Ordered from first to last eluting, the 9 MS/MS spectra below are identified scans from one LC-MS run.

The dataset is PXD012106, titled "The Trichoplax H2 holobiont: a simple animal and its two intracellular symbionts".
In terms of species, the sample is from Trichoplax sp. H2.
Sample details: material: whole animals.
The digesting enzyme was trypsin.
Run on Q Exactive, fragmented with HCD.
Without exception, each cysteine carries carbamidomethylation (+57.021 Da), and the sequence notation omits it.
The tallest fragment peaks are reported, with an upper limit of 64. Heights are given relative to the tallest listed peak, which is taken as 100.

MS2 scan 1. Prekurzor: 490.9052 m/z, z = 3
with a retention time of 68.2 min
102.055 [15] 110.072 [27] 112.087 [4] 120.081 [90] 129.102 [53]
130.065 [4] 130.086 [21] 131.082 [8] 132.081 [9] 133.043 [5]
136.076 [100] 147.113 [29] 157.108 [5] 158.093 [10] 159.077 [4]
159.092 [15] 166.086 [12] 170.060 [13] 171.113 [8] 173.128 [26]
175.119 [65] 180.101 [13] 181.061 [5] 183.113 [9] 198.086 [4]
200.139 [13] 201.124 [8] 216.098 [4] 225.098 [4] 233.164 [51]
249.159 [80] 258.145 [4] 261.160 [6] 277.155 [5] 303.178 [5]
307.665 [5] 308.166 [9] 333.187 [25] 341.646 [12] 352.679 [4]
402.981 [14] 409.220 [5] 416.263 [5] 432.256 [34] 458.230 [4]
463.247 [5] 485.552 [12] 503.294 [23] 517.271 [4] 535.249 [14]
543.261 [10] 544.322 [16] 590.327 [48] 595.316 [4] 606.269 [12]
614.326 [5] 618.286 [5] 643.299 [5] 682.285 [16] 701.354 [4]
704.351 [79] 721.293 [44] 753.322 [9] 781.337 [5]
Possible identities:
* KGFSDM(+15.99)AQSAVTGR (confidence 99%)
Calculated monoisotopic mass: 1469.6933 Da | Mass error: +0.3 ppm | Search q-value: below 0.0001
Peaks accounted for: 175.119: y1, 432.256: y4, 503.294: y5, 590.327: y6, 643.299: y12(2+), 333.187: b3, 535.249: b5, 682.285: b6, 341.646: b6(2+), 753.322: b7, 157.108: y1-18, 158.093: y1-17, 701.354: y7-17, 618.286: b6-64, 258.145: internal-SAV, 112.087: immonium R-17, 120.081: immonium F

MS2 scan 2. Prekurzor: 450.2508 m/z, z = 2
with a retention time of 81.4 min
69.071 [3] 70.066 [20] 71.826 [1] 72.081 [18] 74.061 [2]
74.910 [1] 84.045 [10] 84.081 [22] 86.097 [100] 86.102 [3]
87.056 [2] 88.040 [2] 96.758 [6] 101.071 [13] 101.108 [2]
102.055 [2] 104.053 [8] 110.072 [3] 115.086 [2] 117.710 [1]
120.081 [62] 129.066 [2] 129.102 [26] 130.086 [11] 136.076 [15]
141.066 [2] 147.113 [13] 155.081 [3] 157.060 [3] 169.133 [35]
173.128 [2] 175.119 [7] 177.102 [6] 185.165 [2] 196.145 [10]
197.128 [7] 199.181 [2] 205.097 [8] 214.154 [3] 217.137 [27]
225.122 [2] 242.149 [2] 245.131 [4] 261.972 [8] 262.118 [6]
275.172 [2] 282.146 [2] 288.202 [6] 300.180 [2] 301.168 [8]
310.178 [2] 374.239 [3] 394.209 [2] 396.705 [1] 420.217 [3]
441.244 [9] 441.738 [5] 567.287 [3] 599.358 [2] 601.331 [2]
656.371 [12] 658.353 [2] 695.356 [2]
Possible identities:
* QLGPSELR (confidence 85%)
Calculated monoisotopic mass: 898.4872 Da | Mass error: -0.2 ppm | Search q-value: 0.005
Peaks accounted for: 175.119: y1, 288.202: y2, 601.331: y5, 301.168: y5(2+), 658.353: y6, 242.149: b2, 225.122: b2-17, 282.146: b3-17, 101.071: a1, 214.154: a2, 441.244: parent-18(2+), 441.738: parent-17(2+), 70.066: immonium P, 84.045: immonium E-18, 86.097: immonium L/I, 102.055: immonium E

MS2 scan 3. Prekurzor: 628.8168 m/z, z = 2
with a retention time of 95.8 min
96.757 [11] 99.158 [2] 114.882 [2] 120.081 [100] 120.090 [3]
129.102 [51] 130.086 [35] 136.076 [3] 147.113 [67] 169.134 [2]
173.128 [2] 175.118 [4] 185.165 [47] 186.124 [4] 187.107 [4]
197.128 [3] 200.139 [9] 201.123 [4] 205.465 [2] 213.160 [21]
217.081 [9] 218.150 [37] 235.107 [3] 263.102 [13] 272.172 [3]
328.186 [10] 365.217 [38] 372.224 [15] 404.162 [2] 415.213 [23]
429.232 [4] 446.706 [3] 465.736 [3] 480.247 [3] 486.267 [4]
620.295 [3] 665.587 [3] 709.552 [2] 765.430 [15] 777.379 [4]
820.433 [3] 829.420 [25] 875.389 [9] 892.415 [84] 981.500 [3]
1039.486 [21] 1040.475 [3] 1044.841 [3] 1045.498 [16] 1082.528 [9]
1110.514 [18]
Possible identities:
* RVTGSEFDFAK (confidence 90%)
Calculated monoisotopic mass: 1255.6197 Da | Mass error: -0.5 ppm | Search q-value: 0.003
Peaks accounted for: 147.113: y1, 218.150: y2, 365.217: y3, 480.247: y4, 777.379: b7, 892.415: b8, 446.706: b8(2+), 1039.486: b9, 1110.514: b10, 129.102: y1-18, 130.086: y1-17, 200.139: y2-18, 201.123: y2-17, 1082.528: y10-18, 875.389: b8-17, 620.295: parent-17(2+), 217.081: internal-SE, 235.107: internal-FD-28, 263.102: internal-FD, 120.081: immonium F
Looks chimeric with: IVDTPM(+15.99)VNPGAK/2 at m/z 629.33, with 213.160: b2, 328.186: b3, 372.224: y4, 429.232: b4, 486.267: y5, 829.420: y8, 1045.498: y10

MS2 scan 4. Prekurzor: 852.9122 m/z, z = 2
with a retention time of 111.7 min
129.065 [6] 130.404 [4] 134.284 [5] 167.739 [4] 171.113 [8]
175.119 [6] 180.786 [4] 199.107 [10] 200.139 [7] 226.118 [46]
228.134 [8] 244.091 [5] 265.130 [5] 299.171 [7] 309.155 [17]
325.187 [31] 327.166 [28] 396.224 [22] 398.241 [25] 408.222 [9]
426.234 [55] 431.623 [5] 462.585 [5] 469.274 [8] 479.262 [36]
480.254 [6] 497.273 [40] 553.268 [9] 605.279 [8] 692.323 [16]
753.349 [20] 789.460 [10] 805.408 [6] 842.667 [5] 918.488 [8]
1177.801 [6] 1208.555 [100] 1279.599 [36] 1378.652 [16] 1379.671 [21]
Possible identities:
* TPQVAPAATDAESYQR (confidence 90%)
Calculated monoisotopic mass: 1703.8115 Da | Mass error: -1.0 ppm | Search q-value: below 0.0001
Peaks accounted for: 175.119: y1, 553.268: y4, 753.349: y6, 1208.555: y11, 1279.599: y12, 1378.652: y13, 199.107: b2, 327.166: b3, 426.234: b4, 497.273: b5, 309.155: b3-18, 408.222: b4-18, 479.262: b5-18, 171.113: a2, 299.171: a3, 398.241: a4, 469.274: a5, 200.139: internal-QV-28, 226.118: internal-PQ, 228.134: internal-QV, 325.187: internal-PQV, 396.224: internal-PQVA

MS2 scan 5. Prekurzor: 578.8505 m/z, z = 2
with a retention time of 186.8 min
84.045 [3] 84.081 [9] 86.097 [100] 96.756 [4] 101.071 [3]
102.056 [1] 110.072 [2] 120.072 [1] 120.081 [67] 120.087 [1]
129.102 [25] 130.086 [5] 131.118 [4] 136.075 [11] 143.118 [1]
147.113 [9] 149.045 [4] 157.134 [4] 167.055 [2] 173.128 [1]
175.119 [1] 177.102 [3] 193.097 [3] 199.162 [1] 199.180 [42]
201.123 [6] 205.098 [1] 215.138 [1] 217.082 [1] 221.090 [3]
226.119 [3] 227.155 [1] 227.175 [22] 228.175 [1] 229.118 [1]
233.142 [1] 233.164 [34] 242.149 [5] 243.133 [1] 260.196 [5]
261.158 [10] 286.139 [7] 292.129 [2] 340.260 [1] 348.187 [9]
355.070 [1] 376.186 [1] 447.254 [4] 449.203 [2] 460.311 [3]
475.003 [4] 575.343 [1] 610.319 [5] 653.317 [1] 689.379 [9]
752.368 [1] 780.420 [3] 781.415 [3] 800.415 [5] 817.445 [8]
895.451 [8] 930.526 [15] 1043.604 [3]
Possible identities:
* ILLQNDSILK (confidence 99%)
Calculated monoisotopic mass: 1155.6863 Da | Mass error: +0.1 ppm | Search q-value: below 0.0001
Peaks accounted for: 147.113: y1, 260.196: y2, 460.311: y4, 575.343: y5, 689.379: y6, 817.445: y7, 930.526: y8, 1043.604: y9, 227.175: b2, 340.260: b3, 129.102: y1-18, 130.086: y1-17, 800.415: y7-17, 199.180: a2, 173.128: internal-SI-28, 201.123: internal-SI, 242.149: internal-LQ, 84.045: immonium Q-17, 84.081: immonium K-17, 86.097: immonium L/I, 101.071: immonium Q
Looks chimeric with: FLDGIYVSNK/2 at m/z 578.30, with 261.158: b2, 348.187: y3, 376.186: b3, 447.254: y4, 610.319: y5, 780.420: y7, 895.451: b8

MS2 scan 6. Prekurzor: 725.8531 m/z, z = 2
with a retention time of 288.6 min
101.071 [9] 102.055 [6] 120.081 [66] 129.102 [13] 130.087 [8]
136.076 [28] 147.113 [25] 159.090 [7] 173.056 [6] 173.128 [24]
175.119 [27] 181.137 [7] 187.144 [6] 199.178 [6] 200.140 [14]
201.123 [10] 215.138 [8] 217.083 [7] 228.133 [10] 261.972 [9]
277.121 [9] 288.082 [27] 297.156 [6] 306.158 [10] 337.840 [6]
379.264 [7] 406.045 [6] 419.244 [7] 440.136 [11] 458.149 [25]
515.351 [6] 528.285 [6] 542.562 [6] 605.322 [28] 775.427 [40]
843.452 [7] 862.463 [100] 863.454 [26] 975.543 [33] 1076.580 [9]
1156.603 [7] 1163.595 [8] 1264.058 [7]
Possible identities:
* DGDSTISGIWIMR (confidence 99%)
Calculated monoisotopic mass: 1449.6922 Da | Mass error: -0.4 ppm | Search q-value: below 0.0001
Peaks accounted for: 175.119: y1, 306.158: y2, 419.244: y3, 605.322: y4, 775.427: y6, 862.463: y7, 975.543: y8, 1076.580: y9, 173.056: b2, 288.082: b3, 458.149: b5-18, 173.128: internal-IS-28, 187.144: internal-TI-28, 201.123: internal-IS, 215.138: internal-TI, 159.090: immonium W

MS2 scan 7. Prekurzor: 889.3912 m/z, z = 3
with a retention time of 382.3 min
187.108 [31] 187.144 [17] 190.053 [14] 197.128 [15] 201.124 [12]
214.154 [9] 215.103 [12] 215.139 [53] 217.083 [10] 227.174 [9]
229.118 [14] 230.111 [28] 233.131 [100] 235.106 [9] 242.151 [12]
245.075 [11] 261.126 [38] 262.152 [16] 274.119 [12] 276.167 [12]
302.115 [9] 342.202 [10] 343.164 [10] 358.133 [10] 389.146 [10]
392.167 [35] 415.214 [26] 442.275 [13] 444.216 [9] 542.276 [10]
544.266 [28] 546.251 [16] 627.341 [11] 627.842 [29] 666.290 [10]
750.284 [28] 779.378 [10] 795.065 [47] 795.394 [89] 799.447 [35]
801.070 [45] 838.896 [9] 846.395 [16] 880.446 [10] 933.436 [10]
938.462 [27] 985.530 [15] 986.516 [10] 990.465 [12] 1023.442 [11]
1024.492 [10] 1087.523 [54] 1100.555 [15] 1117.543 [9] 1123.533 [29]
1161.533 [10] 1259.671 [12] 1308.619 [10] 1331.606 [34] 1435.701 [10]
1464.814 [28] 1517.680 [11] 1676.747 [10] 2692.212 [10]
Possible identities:
* M(+15.99)IMNDELQASWDEPTETLMMHK (confidence 85%)
Calculated monoisotopic mass: 2665.1532 Da | Mass error: -0.5 ppm | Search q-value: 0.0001
Peaks accounted for: 415.214: y3, 546.251: y4, 990.465: y8, 1087.523: y9, 544.266: y9(2+), 1331.606: y11, 666.290: y11(2+), 1517.680: y12, 261.126: b2, 392.167: b3, 750.284: b6, 197.128: b2-64, 233.131: a2, 389.146: internal-SWD

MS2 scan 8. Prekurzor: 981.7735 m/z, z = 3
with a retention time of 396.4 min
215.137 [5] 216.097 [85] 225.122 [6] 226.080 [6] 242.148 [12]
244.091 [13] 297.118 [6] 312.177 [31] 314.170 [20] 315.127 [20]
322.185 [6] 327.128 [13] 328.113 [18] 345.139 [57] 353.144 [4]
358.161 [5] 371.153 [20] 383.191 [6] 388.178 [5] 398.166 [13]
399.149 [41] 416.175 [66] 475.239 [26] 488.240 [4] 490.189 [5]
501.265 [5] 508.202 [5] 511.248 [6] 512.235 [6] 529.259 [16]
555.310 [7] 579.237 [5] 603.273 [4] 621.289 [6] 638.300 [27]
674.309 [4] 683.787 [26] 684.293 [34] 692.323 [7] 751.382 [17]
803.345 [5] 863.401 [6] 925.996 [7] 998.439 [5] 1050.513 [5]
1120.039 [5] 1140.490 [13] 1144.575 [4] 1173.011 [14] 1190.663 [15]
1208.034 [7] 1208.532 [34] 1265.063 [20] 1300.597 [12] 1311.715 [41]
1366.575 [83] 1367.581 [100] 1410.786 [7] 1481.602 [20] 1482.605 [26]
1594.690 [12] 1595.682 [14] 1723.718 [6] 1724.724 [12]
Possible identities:
* TNEAIADFSSALELDPENCDIYYHR (confidence 99%)
Calculated monoisotopic mass: 2942.3029 Da | Mass error: -1.4 ppm | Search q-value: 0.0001
Peaks accounted for: 312.177: y2, 475.239: y3, 638.300: y4, 751.382: y5, 1140.490: y8, 1366.575: y10, 683.787: y10(2+), 1481.602: y11, 1594.690: y12, 1723.718: y13, 1208.034: y20(2+), 216.097: b2, 345.139: b3, 416.175: b4, 529.259: b5, 327.128: b3-18, 328.113: b3-17, 398.166: b4-18, 399.149: b4-17, 511.248: b5-18, 512.235: b5-17, 388.178: a4, 501.265: a5, 226.080: internal-NE-18, 244.091: internal-NE, 297.118: internal-NEA-18, 314.170: internal-EAI, 315.127: internal-NEA, 358.161: internal-ELD, 684.293: y10(2+) iso1, 1367.581: y10 iso1, 1482.605: y11 iso1, 1595.682: y12 iso1, 1724.724: y13 iso1

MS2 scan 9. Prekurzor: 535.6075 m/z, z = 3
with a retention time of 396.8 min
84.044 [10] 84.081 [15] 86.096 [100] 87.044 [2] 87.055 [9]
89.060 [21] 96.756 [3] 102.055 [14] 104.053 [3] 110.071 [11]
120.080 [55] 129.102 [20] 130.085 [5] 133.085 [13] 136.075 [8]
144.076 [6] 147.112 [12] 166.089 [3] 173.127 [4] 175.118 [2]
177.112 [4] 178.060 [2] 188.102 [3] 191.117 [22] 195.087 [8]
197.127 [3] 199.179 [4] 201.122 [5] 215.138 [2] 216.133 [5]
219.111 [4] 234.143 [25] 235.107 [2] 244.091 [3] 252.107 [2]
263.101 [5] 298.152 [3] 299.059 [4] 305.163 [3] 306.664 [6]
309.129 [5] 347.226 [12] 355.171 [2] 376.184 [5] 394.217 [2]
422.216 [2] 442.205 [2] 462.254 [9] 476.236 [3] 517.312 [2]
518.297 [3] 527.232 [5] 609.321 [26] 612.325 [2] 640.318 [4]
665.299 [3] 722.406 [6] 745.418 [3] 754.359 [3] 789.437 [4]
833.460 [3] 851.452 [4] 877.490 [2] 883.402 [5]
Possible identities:
* AFGHNINEIFDISK (confidence 99%)
Calculated monoisotopic mass: 1603.7995 Da | Mass error: +0.8 ppm | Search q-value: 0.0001
Peaks accounted for: 147.112: y1, 234.143: y2, 347.226: y3, 462.254: y4, 609.321: y5, 305.163: y5(2+), 722.406: y6, 851.452: y7, 219.111: b2, 527.232: b5, 640.318: b6, 754.359: b7, 883.402: b8, 442.205: b8(2+), 129.102: y1-18, 130.085: y1-17, 216.133: y2-18, 191.117: a2, 612.325: a6, 173.127: internal-IS-28, 195.087: internal-GH, 201.122: internal-IS, 235.107: internal-FD-28, 244.091: internal-NE, 252.107: internal-HN, 263.101: internal-FD, 309.129: internal-GHN, 376.184: internal-IFD, 84.044: immonium E-18, 84.081: immonium K-17, 86.096: immonium L/I, 87.055: immonium N, 102.055: immonium E, 110.071: immonium H, 120.080: immonium F